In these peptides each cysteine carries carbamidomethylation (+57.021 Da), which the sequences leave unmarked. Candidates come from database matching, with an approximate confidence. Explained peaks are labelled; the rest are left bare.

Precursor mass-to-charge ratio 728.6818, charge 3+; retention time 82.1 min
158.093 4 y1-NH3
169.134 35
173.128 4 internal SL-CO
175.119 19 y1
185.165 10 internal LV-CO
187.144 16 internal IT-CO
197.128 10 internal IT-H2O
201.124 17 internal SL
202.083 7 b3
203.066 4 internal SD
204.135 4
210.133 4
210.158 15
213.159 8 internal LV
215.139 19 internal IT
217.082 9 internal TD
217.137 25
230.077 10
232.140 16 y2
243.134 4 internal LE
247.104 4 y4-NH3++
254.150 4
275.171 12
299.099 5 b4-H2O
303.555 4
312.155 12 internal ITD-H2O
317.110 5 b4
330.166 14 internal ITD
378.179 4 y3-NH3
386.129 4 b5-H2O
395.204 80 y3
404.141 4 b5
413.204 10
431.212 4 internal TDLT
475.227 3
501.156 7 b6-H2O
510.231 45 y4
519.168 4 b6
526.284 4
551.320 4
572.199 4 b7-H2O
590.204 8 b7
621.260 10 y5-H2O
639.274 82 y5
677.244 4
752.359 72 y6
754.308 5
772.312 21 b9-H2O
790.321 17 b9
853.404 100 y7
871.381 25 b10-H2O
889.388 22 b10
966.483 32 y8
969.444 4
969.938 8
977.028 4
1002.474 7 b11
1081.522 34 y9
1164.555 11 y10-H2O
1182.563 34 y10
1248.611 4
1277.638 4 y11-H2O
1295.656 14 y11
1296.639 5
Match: GGSDSDASLVITDLTLEDYGR
Confidence: 0.99
Calculated monoisotopic mass: 2183.0230 Da; Precursor error: +0.3 ppm; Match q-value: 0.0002; Organism: Homo sapiens

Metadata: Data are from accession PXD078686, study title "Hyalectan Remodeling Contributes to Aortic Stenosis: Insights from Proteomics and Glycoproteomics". The analysed material came from Homo sapiens. Human aortic valve leaflets from heart transplant donors (controls) and from patients with calcific aortic valve disease, the latter split into noncalcified and calcified regions, were profiled by extracellular matrix proteomics to study hyalectan remodelling. This dataset holds the guanidine hydrochloride (core matrisome) extracts. Recorded for this sample: material: aortic valve leaflet; extract: 4 M guanidine hydrochloride extract (core matrisome), deglycosylated. Digestion enzyme: trypsin. Acquired on Q Exactive HF with HCD.